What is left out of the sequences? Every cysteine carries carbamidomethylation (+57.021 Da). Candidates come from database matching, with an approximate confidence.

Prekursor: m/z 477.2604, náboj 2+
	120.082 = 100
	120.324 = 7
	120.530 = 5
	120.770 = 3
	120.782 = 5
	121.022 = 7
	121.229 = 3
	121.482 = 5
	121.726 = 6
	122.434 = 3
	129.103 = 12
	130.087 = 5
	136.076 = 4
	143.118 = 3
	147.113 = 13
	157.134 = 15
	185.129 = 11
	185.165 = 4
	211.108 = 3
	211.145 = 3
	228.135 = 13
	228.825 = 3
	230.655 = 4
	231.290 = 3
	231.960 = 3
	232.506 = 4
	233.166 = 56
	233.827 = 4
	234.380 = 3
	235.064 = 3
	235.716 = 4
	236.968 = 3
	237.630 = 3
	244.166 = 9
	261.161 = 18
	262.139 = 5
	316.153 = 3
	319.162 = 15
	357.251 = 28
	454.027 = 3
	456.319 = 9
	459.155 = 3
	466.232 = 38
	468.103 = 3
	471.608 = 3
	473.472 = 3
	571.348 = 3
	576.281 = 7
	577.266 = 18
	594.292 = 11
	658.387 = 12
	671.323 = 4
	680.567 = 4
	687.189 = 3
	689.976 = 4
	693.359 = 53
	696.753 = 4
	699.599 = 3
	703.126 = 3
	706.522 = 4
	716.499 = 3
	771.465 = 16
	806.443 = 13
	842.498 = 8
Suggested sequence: FLVQFGDK
Confidence: 99%
Elemental formula: C46H68N10O12
Monoisotopic mass: 952.5018 Da
Mass error: +4.6 ppm
Share of listed intensity explained: 59%
Backbone bonds with an ion: 7 of 7
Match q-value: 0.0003
Observed mass: 952.506 Da
Order not shown by the fragments: none
Assigned peaks: {"imm(F)": 120.082, "a2": 233.166, "y6": 693.359, "y4": 466.232, "b2": 261.161, "y5-NH3": 577.266, "y3": 319.162, "y7": 806.443, "y1": 147.113, "int(VQ)": 228.135, "y1-H2O": 129.103, "y5": 594.292, "y5-H2O": 576.281, "y1-NH3": 130.087, "y2": 262.139}

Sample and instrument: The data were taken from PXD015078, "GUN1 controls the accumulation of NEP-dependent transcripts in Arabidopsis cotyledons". This sample is of Arabidopsis thaliana origin. Conditions of this sample: strain: Col-0; genotype: wild type; material: seedlings (cotyledons); treatment: none (no lincomycin); time: 6 days after sowing; extract: soluble protein fraction. Digested with trypsin. Run on Q Exactive.